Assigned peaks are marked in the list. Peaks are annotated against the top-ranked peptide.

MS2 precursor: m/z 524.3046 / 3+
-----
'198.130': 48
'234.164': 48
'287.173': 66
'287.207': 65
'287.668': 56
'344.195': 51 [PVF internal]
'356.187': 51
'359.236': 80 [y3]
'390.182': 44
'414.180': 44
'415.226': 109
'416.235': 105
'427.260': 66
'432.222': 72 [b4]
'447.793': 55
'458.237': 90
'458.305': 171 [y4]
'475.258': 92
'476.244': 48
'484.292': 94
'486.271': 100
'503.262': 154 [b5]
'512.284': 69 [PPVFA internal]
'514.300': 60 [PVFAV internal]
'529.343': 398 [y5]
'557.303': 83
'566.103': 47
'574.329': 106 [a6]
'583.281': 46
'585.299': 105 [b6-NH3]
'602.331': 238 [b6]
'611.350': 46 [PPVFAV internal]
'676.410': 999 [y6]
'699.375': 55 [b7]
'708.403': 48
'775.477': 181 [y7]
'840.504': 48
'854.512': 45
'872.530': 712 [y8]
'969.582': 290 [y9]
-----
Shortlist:
1. FLGNAVPPVFAVIAR	50%
2. FIGNAVPPVFAVIAR	50%
These differ only by I and L, which have the same mass.

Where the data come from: Digestion protease: trypsin. Instrument for these spectra: timsTOF Pro.